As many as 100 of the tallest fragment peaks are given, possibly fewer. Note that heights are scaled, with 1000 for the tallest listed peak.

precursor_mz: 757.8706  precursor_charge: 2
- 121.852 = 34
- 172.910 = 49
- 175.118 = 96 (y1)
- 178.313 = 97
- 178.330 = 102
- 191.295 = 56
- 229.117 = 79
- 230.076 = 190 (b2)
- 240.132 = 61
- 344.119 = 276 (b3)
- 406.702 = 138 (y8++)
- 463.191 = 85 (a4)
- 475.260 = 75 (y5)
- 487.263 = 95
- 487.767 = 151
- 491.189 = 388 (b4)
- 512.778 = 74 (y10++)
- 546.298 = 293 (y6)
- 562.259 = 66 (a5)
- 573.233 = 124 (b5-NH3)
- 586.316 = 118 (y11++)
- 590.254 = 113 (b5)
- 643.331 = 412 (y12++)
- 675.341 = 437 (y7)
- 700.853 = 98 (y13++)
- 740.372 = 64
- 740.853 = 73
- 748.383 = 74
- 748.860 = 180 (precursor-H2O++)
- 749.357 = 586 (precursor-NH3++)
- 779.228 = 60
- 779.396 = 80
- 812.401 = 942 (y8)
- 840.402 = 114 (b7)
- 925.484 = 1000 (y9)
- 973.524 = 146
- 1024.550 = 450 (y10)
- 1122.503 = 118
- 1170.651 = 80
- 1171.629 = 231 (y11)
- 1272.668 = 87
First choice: NDNFVLHEASAAAR (0.99)
Mods: none; Mass error: -0.5 ppm; Bond coverage: 10 of 13; From protein: BY PROTMAP: gi|472583398|gb|EMS21041.1| biotin-[acetyl-CoA-carboxylase] ligase [Rhodosporidium toruloides NP11] gi|647401696|emb|CDR48051.1| RHTO0S16e00188g1_1 [Rhodosporidium toruloides] (FGENESH: predicted gene_9.114, A0A0K3CJR9); Protein positions: 307-320; Organism: Rhodotorula toruloides; Neutral mass: 1513.727 Da; Order not shown by the fragments: S10-A13

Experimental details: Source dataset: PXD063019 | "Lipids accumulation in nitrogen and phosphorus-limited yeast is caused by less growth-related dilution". Organisms in this study: Yarrowia lipolytica and Rhodotorula toruloides. Sample details: strain: IFO0880; material: cells; method: label-free data-dependent acquisition, Orbitrap Fusion Lumos. Digest: trypsin. Precursors were fragmented using HCD.